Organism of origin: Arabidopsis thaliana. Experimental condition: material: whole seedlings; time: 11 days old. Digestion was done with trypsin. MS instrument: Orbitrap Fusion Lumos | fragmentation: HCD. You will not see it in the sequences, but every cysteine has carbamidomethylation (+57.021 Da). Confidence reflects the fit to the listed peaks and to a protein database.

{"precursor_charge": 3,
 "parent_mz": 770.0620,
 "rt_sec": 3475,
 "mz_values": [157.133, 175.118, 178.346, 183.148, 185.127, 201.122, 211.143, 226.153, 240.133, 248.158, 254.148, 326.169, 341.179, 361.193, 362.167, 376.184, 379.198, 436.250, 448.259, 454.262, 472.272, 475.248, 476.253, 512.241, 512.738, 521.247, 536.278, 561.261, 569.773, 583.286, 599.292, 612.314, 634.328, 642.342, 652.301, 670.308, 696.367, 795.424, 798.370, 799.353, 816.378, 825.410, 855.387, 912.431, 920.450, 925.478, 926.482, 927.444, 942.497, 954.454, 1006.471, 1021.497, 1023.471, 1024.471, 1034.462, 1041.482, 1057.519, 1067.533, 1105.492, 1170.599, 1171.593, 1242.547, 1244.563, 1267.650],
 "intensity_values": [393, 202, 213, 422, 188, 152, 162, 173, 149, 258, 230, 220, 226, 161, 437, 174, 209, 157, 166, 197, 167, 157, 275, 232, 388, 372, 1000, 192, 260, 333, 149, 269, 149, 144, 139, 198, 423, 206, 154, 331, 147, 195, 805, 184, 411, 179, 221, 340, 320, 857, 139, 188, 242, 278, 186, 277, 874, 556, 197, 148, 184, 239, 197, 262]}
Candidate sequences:
#1 GGSGGPKEEKNPIDFVLGFMTK, 0.99
PTMs: none; Backbone bonds with an ion: 11 of 21; Precursor neutral mass: 2307.164 Da; Stretches of unproven order: G1-E8, F15-V16, G18-F19, T21-K22
Assignments: 1057.519 y9 | 362.167 y3-NH3 | 696.367 y6 | 512.738 b11-NH3++ | 521.247 b11++ | 927.444 b10 | 583.286 y5 | 799.353 b9 | 942.497 y8 | 1024.471 b11-H2O 13C | 1041.482 b11 | 569.773 b12++ | 248.158 y2 | 1023.471 b11-H2O | 512.241 b11-H2O++ | 326.169 int. PID | 379.198 y3 | 670.308 b8 | 561.261 b12-NH3++ | 925.478 y8-NH3 | 376.184 int. IDF | 475.248 int. IDFV | 652.301 b8-H2O